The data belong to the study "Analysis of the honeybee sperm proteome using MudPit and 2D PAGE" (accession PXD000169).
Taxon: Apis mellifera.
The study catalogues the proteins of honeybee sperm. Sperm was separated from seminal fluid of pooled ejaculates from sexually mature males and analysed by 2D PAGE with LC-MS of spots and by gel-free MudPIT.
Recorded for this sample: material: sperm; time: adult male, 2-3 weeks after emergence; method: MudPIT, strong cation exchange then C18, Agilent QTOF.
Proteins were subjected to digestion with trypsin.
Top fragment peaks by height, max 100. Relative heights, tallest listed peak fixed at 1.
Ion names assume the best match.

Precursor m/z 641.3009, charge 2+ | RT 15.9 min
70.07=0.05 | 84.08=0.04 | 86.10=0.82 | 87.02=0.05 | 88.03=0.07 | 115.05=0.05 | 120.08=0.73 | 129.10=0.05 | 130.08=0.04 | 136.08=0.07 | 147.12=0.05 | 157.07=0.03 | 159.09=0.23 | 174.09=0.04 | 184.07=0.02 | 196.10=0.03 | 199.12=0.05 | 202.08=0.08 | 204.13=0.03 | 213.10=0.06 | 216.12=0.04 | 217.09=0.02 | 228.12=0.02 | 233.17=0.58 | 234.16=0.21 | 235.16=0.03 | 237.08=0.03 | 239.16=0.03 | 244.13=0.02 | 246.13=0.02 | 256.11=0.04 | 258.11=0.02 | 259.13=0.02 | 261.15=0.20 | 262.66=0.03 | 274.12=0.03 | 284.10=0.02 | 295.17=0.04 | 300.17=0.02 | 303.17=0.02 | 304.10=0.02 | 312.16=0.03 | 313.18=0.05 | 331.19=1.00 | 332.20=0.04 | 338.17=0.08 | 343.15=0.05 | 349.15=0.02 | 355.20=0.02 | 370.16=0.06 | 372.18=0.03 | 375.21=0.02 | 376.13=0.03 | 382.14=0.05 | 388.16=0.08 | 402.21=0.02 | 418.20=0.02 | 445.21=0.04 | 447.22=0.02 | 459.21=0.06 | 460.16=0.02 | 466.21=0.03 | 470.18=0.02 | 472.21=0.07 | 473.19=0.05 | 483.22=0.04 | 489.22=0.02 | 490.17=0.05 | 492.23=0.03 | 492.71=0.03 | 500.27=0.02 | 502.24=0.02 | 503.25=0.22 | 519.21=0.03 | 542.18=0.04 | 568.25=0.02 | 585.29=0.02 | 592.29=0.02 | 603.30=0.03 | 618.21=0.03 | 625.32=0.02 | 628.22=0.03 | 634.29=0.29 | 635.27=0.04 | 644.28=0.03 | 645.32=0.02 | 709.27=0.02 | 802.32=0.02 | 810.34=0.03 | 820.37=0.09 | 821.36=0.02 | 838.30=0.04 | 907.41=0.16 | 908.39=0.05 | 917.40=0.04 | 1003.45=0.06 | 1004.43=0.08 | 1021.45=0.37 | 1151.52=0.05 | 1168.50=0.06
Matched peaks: y1+ +K = 147.12, y3+ +PS = 331.19, y5+ +GD = 503.25, y6+ +M = 634.29, y7+ +W = 820.37, y8+ +S = 907.41, y9+ +N = 1021.45, y10+ +F = 1168.50, b2+ +IF = 261.15, b3+ +N = 375.21, y1-H2O+ = 129.10, y1-NH3+ = 130.08, y3-H2O+ = 313.18, y9-H2O+ = 1003.45, y9-NH3+ = 1004.43, y10-NH3+ = 1151.52, b4-NH3+ = 445.21, a2+ = 233.17, int(NS-CO) = 174.09, int(NS-H2O) = 184.07, int(NS) = 202.08, int(SW-H2O) = 256.11, int(SW) = 274.12, int(MGD) = 304.10, int(FNS) = 349.15, int(NSW-H2O) = 370.16, int(NSW) = 388.16, int(WMGD) = 490.17, imm(P) = 70.07, imm(K-NH3) = 84.08, imm(L/I) = 86.10, imm(F) = 120.08, imm(W) = 159.09, y3+ M+1 = 332.20
Plausible peptides:
1. IFNSWMGDPSK 99%
Precursor error: +1.0 ppm | Explained intensity: 71% | Cleavages seen: 8 of 10 | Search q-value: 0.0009 | Protein match: 4-aminobutyrate aminotransferase, mitochondrial isoform X2 (412177, A0A7M7R9N0) | Precursor neutral mass: 1280.587 Da | Stretches of unproven order: G7-D8, P9-S10